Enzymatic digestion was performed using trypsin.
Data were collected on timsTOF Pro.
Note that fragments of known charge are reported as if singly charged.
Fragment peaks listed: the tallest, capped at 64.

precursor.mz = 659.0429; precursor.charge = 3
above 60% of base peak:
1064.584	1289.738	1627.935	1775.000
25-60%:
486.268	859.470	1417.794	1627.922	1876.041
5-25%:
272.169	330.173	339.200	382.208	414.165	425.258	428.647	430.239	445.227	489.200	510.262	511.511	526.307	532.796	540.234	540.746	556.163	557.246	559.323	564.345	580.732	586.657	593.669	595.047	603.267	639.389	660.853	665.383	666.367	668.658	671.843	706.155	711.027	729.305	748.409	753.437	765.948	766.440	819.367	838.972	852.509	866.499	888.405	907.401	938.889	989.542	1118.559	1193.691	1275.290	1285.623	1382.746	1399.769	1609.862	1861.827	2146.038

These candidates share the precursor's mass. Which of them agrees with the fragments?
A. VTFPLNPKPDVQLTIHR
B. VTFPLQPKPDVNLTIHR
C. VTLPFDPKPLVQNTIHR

B fits best.

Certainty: 0.99
Matched peaks: [(339.200, "internal PLQ"), (425.258, "y(3)"), (486.268, "internal FPLQ"), (526.307, "y(4)"), (532.796, "y(9)^2"), (639.389, "y(5)"), (753.437, "y(6)"), (765.948, "y(13)^2"), (852.509, "y(7)"), (1064.584, "y(9)"), (1289.738, "y(11)"), (1399.769, "y(12)-H2O"), (1417.794, "y(12)"), (1627.922, "y(14)"), (1775.000, "y(15)"), (1876.041, "y(16)")]